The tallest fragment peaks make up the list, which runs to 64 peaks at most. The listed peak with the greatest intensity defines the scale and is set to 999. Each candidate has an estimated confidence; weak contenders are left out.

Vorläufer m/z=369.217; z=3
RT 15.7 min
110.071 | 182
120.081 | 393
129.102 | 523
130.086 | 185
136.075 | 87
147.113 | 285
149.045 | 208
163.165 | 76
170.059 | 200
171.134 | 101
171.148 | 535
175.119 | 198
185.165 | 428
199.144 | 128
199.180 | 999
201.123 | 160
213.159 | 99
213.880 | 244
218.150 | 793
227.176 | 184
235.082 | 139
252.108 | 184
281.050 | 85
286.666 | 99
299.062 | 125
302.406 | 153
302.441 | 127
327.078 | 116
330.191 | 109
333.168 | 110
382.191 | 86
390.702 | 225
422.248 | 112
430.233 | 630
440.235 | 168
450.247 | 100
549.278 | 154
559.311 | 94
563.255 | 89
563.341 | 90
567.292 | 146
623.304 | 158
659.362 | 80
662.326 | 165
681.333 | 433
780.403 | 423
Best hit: LLVVNHPDAK (0.99)
Explained intensity: 69%
Bonds covered: 7 of 9
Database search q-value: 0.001
Protein: Serum paraoxonase/arylesterase 1 (PON1, P27169)
Position in protein: 129-138
Annotation:
110.071 | 182 imm(H)
120.081 | 393 ?
129.102 | 523 y1-H2O
130.086 | 185 y1-NH3
136.075 | 87 ?
147.113 | 285 y1
149.045 | 208 ?
163.165 | 76 ?
170.059 | 200 ?
171.134 | 101 ?
171.148 | 535 internal VV-CO
175.119 | 198 ?
185.165 | 428 internal LV-CO
199.144 | 128 internal VV
199.180 | 999 a2
201.123 | 160 y2-NH3
213.159 | 99 internal LV
213.880 | 244 ?
218.150 | 793 y2
227.176 | 184 b2
235.082 | 139 ?
252.108 | 184 internal NH
281.050 | 85 ?
286.666 | 99 ?
299.062 | 125 ?
302.406 | 153 ?
302.441 | 127 ?
327.078 | 116 ?
330.191 | 109 b6-NH3++
333.168 | 110 ?
382.191 | 86 y7-NH3++
390.702 | 225 y7++
422.248 | 112 ?
430.233 | 630 y4
440.235 | 168 y8++
450.247 | 100 internal VVNH
549.278 | 154 y5-H2O
559.311 | 94 ?
563.255 | 89 ?
563.341 | 90 ?
567.292 | 146 y5
623.304 | 158 ?
659.362 | 80 ?
662.326 | 165 ?
681.333 | 433 y6
780.403 | 423 y7

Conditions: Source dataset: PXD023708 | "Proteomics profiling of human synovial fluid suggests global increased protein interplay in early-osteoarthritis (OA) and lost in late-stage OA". The sample was taken from Homo sapiens. Sample conditions: material: synovial fluid; clinical group: knee osteoarthritis. The enzyme used for digestion was trypsin. Which instrument and fragmentation? Q Exactive HF-X and HCD.